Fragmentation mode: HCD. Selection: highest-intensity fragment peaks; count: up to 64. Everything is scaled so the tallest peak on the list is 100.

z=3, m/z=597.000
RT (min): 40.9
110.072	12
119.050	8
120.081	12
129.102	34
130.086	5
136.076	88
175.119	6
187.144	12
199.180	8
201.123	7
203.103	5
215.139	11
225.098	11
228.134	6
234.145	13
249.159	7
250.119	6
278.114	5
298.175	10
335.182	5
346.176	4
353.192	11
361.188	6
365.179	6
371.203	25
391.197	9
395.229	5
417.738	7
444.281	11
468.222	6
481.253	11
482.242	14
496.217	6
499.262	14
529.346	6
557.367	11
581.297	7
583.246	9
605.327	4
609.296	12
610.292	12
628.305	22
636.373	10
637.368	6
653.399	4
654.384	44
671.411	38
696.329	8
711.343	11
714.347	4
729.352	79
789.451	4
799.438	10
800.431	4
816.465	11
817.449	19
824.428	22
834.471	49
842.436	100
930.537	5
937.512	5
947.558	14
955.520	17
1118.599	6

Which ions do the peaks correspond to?
234.145 = y2, 371.203 = y3, 499.262 = y4, 628.305 = y5, 729.352 = y6, 365.179 = y6^2, 842.436 = y7, 955.520 = y8, 444.281 = b4, 557.367 = b5, 671.411 = b6, 834.471 = b7, 417.738 = b7^2, 947.558 = b8, 129.102 = y1-H2O, 130.086 = y1-NH3, 353.192 = y3-H2O, 481.253 = y4-H2O, 610.292 = y5-H2O, 711.343 = y6-H2O, 824.428 = y7-H2O, 937.512 = y8-H2O, 653.399 = b6-H2O, 654.384 = b6-NH3, 816.465 = b7-H2O, 817.449 = b7-NH3, 930.537 = b8-NH3, 187.144 = internal TL-CO, 203.103 = internal TT, 215.139 = internal TL, 225.098 = internal HS, 228.134 = internal LN, 250.119 = internal NY-CO, 278.114 = internal NY, 391.197 = internal LNY, 496.217 = internal TEQH, 110.072 = imm H, 136.076 = imm Y

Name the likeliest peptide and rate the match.
  KTTLLNYILTEQHSK - 99%

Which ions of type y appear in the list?
y2, y3, y4, y5, y6, y7 and y8.

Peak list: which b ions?
b4, b5, b6, b7 and b8.

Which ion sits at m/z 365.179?
m/z 365.179 is due to y6^2, that is, the last 6 residues (TEQHSK), charge 2+.

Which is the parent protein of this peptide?
Zinc-regulated GTPase metalloprotein activator 1E (ZNG1E, Q5RIA9), residues 55 to 69 (not unique: other genes encoding it, 4).